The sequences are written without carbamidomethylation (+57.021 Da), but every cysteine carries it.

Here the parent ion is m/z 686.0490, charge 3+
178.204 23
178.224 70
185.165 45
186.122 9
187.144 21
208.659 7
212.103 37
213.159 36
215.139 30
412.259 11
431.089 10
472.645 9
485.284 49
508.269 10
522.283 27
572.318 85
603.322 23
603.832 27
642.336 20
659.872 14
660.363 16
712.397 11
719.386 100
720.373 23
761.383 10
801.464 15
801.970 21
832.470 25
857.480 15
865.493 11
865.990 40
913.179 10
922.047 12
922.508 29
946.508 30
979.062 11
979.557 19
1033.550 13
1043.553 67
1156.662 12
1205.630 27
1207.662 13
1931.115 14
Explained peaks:
485.284 y(4)
572.318 y(5)
719.386 y(6)
832.470 y(7)
946.508 y(8)
1033.550 y(9)
922.508 y(15)^2+
213.159 b(2)
508.269 y(9)-H2O^2+
1207.662 b(10)-NH3
603.832 b(10)-H2O^2+
185.165 a(2)
Best match: LVLK[GG]NLNNSNLFSPVNR
Confidence: good, 90%
Modified residues: a diglycine remnant of ubiquitin on K4; Monoisotopic mass: 2055.1225 Da; Precursor error: +1.3 ppm; Bonds covered: 7 of 16; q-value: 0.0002; Species: Homo sapiens

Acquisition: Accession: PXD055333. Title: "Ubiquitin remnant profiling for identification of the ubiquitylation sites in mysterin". The specimen is from Homo sapiens. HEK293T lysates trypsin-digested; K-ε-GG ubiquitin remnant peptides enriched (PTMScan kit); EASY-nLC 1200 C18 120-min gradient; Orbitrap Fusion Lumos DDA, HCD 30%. Protease: trypsin. Data were collected with HCD fragmentation on Orbitrap Fusion Lumos.